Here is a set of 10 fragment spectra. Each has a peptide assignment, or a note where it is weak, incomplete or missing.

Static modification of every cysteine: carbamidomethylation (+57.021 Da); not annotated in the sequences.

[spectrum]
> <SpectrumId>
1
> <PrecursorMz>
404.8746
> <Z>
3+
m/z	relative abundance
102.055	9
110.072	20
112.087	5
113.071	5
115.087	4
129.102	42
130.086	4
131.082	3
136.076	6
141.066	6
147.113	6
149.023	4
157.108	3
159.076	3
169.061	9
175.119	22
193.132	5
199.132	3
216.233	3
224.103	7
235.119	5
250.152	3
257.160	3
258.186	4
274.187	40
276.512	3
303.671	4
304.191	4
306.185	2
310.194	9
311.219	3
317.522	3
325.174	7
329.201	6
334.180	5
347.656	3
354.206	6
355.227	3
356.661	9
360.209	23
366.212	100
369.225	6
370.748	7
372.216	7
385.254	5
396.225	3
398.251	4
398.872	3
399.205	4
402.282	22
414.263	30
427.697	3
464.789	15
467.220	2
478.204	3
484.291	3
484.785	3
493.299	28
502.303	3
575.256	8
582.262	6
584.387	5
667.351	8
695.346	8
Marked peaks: {"y1 +R": 175.12, "y2 +V": 274.19, "y3 +K": 402.28, "y4++ +L": 258.19, "y1-H2O": 157.11, "y2-NH3": 257.16, "y3-NH3": 385.25, "y3-NH3++": 193.13, "y5-H3PO4": 584.39, "y6-H3PO4++": 370.75, "y7-H3PO4++": 414.26, "y8-H3PO4++": 464.79, "y9-H3PO4++": 493.30, "b2-H2O": 169.06, "a1": 102.06, "a2": 159.08, "precursor-H3PO4+++": 372.22, "precursor-H2O+++": 398.87, "precursor-NH3+++": 399.21, "Imm-R-NH3": 112.09}
Best hit: EGTSRS[Phospho]LKVR 85%; alternatively EGTS[Phospho]RSLKVR 10%
The doubt is over which residue is modified.

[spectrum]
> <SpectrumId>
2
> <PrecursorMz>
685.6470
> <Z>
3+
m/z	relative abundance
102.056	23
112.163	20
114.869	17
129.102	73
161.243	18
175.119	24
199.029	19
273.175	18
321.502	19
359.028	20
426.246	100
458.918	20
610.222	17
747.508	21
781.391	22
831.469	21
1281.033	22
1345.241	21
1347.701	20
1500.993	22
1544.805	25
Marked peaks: no ion series assigned
Best hit: no peptide assigned

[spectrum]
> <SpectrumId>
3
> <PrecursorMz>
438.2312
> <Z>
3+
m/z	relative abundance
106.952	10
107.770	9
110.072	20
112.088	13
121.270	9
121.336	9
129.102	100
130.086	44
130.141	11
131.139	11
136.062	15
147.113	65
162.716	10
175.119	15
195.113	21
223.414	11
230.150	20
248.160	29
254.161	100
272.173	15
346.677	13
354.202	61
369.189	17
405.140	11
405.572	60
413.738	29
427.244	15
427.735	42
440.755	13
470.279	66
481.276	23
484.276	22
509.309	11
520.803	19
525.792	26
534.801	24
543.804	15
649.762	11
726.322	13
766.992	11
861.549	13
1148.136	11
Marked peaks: no ion series assigned
Best hit: no peptide assigned

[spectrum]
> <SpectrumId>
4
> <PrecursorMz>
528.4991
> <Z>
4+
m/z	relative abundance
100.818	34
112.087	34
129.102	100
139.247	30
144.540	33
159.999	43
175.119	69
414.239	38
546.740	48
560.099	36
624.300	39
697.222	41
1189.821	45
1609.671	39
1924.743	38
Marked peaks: no ion series assigned
Best hit: unknown

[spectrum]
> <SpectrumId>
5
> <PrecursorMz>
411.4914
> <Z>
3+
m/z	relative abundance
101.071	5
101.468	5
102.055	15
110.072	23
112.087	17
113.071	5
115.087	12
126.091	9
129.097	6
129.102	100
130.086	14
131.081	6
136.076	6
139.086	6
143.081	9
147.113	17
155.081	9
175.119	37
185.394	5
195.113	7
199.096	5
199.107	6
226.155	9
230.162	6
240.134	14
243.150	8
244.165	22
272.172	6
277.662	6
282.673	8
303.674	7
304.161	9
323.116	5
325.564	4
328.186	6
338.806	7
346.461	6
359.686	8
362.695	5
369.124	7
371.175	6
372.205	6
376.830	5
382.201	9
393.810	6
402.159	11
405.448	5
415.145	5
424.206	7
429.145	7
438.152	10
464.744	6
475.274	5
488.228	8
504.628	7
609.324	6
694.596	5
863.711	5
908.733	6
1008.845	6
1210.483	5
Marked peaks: no ion series assigned
Best hit: unidentified

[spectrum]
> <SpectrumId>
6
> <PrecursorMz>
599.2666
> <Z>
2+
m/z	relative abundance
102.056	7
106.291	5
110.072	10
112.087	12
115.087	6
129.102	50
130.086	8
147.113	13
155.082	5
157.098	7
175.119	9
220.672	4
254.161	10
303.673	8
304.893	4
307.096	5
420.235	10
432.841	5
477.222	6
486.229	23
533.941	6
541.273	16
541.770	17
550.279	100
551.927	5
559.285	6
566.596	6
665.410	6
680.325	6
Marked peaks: no ion series assigned
Best hit: unidentified

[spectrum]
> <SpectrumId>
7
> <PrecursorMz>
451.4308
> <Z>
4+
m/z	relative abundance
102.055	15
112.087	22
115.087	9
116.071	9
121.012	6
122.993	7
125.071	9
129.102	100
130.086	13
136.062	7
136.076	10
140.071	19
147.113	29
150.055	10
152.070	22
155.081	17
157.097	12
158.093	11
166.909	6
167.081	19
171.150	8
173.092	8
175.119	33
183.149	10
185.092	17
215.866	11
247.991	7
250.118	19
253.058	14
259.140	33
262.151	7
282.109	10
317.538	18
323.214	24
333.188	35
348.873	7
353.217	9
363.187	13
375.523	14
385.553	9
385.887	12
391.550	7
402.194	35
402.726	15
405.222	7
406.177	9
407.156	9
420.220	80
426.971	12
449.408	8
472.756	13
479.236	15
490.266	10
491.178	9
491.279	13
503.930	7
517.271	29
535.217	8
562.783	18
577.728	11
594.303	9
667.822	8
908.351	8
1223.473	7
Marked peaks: no ion series assigned
Best hit: none found

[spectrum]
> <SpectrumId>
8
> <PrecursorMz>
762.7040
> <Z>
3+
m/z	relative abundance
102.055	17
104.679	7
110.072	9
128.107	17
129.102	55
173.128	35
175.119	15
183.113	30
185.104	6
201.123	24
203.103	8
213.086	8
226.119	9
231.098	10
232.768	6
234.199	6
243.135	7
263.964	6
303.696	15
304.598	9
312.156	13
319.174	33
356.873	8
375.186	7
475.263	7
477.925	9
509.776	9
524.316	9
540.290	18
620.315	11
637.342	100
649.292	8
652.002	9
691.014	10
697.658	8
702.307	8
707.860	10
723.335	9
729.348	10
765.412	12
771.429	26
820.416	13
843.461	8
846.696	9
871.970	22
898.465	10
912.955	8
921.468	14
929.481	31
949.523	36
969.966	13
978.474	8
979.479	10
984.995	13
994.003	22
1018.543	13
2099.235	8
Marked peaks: no ion series assigned
Best hit: no peptide assigned

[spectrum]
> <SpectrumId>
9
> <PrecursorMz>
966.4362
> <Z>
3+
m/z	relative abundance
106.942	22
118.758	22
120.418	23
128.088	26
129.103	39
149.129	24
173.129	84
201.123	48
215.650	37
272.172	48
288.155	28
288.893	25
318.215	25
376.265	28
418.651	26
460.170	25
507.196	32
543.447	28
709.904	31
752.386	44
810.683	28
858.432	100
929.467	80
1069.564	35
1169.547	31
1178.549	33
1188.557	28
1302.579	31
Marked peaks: no ion series assigned
Best hit: none found

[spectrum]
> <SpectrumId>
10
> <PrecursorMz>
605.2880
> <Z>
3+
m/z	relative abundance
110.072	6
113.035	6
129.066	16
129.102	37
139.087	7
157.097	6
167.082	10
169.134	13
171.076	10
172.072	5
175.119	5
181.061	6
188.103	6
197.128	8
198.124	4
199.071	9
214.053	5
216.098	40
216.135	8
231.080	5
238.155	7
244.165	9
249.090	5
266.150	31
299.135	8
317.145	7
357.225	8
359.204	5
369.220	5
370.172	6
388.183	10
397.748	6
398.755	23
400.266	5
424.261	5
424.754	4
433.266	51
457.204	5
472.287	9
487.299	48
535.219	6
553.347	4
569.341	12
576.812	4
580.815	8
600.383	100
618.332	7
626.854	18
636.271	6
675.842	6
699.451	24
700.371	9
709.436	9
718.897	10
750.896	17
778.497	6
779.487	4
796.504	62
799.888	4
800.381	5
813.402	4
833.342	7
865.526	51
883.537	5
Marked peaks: no ion series assigned
Best hit: unassigned

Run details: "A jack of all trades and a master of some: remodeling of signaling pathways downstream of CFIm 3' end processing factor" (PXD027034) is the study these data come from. The sample was taken from Homo sapiens. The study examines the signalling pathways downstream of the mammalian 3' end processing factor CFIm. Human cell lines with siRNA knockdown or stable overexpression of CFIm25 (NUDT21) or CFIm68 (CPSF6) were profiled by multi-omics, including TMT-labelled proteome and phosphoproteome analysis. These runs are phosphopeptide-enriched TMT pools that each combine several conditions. Acquisition was done on Q Exactive HF.